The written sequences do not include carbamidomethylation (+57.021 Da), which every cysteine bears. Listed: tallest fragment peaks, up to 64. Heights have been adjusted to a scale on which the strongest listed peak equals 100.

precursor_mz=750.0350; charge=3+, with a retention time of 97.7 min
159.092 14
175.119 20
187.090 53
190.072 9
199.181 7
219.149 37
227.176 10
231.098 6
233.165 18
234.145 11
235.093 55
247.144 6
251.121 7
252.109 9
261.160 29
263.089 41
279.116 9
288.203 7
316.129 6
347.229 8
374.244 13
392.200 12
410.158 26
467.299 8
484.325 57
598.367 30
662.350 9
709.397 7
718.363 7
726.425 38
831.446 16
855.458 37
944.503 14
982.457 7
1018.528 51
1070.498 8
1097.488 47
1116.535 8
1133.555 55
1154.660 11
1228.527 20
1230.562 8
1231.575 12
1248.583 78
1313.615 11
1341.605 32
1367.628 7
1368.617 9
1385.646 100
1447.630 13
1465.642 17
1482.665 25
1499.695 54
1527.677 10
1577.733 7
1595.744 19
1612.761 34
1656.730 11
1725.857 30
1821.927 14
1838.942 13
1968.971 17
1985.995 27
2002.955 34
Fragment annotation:
175.119  y1 +R
288.203  y2 +L
484.325  y4 +PV
598.367  y5 +N
726.425  y6 +Q
1018.528  y8 +YE
1133.555  y9 +D
1248.583  y10 +D
1385.646  y11 +H
1499.695  y12 +N
1612.761  y13 +L
1725.857  y14 +L
1838.942  y15 +L
1985.995  y16 +F
263.089  b2 +MM
410.158  b3 +F
1230.562  b10
467.299  y4-NH3
709.397  y6-NH3
1116.535  y9-NH3
1367.628  y11-H2O
1368.617  y11-NH3
1482.665  y12-NH3
1595.744  y13-NH3
1821.927  y15-NH3
1968.971  y16-NH3
235.093  a2
199.181  int(LL-CO)
227.176  int(LL)
233.165  int(FL-CO)
251.121  int(MF-CO)
252.109  int(NH)
261.160  int(FL)
279.116  int(MF)
374.244  int(FLL)
392.200  int(MFL)
Assignment: MMFLLLNHDDYEQNPVLR
Est. probability: 0.99
Modified residues: none
Elemental formula: C100H154N26O29S2
Calculated mass: 2247.0816 Da
Precursor error: +0.7 ppm
Backbone bonds with an ion: 14 of 17
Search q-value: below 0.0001

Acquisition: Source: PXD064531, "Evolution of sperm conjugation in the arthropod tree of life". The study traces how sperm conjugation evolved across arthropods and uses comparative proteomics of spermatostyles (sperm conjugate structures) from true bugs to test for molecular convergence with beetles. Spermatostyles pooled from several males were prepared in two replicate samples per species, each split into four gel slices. Sample conditions: organism: Cuerna striata; material: spermatostyles (pooled from several males); extract: SDS-PAGE gel slice, in-gel tryptic digest; fraction: gel slice 2. Cleavage enzyme: trypsin. Spectra were acquired on Orbitrap Fusion Lumos.